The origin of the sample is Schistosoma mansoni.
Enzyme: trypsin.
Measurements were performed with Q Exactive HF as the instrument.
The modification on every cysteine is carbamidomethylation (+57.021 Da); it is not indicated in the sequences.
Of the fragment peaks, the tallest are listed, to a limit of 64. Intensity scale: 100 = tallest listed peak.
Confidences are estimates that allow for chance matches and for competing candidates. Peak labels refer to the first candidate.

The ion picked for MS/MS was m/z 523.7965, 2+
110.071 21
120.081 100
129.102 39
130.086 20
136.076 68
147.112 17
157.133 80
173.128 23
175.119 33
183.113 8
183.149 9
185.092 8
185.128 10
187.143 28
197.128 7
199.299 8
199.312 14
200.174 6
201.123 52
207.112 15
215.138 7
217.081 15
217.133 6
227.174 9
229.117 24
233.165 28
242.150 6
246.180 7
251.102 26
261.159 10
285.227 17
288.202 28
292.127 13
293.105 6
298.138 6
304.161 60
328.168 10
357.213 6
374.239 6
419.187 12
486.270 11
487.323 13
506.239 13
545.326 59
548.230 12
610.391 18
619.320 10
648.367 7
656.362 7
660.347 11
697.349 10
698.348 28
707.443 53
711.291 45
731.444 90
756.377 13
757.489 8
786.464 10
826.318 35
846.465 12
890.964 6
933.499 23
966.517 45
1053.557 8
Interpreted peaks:
m/z 120.081: F immonium
m/z 731.444: y6
m/z 201.123: b2
m/z 129.102: y1-H2O
m/z 173.128: a2
m/z 933.499: y8
m/z 130.086: y1-NH3
m/z 147.112: y1
m/z 487.323: y4
m/z 846.465: y7
m/z 486.270: PFLQ internal
m/z 183.113: b2-H2O
m/z 246.180: y2
m/z 298.138: b3-H2O
m/z 374.239: y3
m/z 357.213: y3-NH3
Candidates, best first:
#1 ISDPFLQVK | 99%
Mods: none | Error: -2.2 ppm | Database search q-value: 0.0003